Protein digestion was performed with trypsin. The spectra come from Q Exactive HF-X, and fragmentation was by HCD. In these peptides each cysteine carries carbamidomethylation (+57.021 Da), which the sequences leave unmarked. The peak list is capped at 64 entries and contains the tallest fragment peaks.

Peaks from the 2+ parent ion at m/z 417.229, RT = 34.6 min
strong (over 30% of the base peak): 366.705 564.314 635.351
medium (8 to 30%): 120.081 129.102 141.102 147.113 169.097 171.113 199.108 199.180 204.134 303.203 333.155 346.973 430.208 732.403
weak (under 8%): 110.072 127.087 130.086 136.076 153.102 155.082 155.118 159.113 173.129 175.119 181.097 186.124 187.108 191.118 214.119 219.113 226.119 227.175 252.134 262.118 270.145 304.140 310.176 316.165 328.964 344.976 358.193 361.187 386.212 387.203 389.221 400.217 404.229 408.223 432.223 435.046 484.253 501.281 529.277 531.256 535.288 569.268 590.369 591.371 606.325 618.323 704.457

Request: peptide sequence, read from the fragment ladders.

For precursor m/z 417.229 and charge 2+: neutral mass 832.443 Da.

Take water plus a proton (19.018) as the start and read the y series from the C-terminus:
y1 147.113: +128.095 = K
y2 204.134: +57.021 = G
y3 303.203: +99.069 = V
y5 564.314: +261.111 = perhaps F + N (order unknown)
y6 635.351: +71.037 = A
y7 732.403: +97.052 = P
Last y ion to MH+: 101.05 = T

b series read N-terminus first; origin at a proton (1.007):
b2 199.108: +198.101 = perhaps P + T (order unknown)
b3 270.145: +71.037 = A
b5 531.256: +261.111 = perhaps F + N (order unknown)
Step from the last b ion to MH+ less water: 284.18 = perhaps K + R (order unknown)

Reading, N- to C-terminus: TPA<261.111>VGK (unresolved stretches are given as masses).

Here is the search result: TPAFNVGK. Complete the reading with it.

- FN: calculated 261.111, observed 261.111
The whole peptide comes to 832.444 Da, against 832.443 measured.

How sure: high
Peak labels: 120.081 imm(F); 129.102 y1-H2O; 130.086 y1-NH3; 141.102 internal PA-CO; 147.113 y1; 169.097 internal PA; 171.113 a2; 181.097 b2-H2O; 186.124 y2-H2O; 187.108 y2-NH3; 191.118 internal AF-CO; 199.108 b2; 204.134 y2; 214.119 internal NV; 219.113 internal AF; 252.134 b3-H2O; 262.118 internal FN; 270.145 b3; 303.203 y3; 316.165 internal PAF; 333.155 internal AFN; 358.193 y7-NH3++; 361.187 internal FNV; 366.705 y7++; 400.217 y4-NH3; 408.223 p-H2O++; 430.208 internal PAFN; 432.223 internal AFNV; 529.277 internal PAFNV; 531.256 b5; 564.314 y5; 618.323 y6-NH3; 635.351 y6; 732.403 y7